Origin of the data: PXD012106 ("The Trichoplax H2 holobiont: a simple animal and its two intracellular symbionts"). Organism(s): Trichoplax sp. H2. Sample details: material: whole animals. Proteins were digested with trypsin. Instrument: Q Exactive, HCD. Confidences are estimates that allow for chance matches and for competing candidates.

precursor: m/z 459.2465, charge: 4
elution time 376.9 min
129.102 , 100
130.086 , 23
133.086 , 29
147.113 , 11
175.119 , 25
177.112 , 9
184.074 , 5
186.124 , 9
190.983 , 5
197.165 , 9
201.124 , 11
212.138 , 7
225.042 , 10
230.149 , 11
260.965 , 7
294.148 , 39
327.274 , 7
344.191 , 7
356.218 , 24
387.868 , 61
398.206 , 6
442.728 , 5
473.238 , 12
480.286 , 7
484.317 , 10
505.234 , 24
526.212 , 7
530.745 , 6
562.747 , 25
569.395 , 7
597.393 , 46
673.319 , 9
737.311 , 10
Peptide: KILELIDSGKAEGADM[Oxidation]K (strong, 90%)
Monoisotopic mass: 1832.9554 Da
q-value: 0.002
Residues the ladder does not order: K1-E4, S8-K10, A11-D15
Peak annotations:
mz,ion
129.102,y1-H2O
130.086,y1-NH3
147.113,y1
230.149,y2-CH4SO
294.148,y2
327.274,a3
344.191,int(SGKA)
356.218,int(ILE)
473.238,y5-CH4SO
484.317,b4
505.234,y10++
530.745,y11-CH4SO++
562.747,y11++
597.393,b5
737.311,y7